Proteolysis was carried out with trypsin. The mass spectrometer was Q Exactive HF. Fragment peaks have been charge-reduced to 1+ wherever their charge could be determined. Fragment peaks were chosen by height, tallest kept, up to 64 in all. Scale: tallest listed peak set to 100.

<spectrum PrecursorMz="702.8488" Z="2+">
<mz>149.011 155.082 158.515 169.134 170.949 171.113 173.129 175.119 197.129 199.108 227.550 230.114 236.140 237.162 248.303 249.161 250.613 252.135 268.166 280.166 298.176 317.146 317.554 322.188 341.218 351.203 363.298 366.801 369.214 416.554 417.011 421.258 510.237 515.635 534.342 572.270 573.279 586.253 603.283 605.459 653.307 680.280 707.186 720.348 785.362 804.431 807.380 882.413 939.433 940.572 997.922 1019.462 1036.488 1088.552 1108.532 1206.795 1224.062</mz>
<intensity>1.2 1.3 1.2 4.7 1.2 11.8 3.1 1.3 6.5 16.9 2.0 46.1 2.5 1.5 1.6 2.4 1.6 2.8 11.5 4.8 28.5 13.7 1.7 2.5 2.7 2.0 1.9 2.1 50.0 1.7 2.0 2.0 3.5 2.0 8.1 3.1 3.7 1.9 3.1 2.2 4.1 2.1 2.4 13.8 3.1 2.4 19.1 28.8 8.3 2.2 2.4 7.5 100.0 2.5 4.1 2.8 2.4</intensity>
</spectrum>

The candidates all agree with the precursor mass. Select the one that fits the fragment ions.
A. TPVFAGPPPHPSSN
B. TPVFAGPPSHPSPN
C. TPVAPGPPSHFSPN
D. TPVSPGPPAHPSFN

TPVAPGPPSHFSPN, listed as C.

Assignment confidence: very high, 99%
Fragment ions:
mz,ion
155.08,int. PG
169.13,int. PV-CO
171.11,a(2)
197.13,int. PV
199.11,b(2)
230.11,y(2)
252.14,int. PGP
268.17,int. PVA
280.17,b(3)-H2O
298.18,b(3)
317.15,y(3)
341.22,a(4)
351.20,b(4)-H2O
369.21,b(4)
510.24,y(10)-NH3++
573.28,int. PGPPSH
653.31,int. PPSHFS
785.36,y(7)
804.43,b(9)
882.41,y(8)
939.43,y(9)
1019.46,y(10)-NH3
1036.49,y(10)
1088.55,b(11)